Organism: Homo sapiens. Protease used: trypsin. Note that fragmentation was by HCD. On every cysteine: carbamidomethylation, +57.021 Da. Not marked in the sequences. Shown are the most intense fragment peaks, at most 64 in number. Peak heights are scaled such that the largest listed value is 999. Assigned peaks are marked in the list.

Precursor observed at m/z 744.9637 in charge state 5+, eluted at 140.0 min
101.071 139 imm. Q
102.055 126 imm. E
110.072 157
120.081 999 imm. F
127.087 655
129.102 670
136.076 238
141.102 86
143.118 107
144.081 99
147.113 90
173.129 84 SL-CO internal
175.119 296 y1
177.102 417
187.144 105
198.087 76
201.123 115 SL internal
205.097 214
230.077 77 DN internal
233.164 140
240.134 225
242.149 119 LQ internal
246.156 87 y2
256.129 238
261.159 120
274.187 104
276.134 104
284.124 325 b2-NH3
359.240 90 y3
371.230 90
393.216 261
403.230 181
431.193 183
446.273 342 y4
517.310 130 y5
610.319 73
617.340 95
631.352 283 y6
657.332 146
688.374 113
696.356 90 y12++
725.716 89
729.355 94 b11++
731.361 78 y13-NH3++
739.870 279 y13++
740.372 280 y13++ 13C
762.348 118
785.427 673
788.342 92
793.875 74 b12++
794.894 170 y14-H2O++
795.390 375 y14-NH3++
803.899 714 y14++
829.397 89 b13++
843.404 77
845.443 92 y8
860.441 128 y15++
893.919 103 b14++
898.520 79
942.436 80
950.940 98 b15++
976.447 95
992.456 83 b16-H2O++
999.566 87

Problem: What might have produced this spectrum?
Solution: (carb)-EKLQEEMLQREEAENTLQSFRQDVDNASLAR
Posterior probability: 98%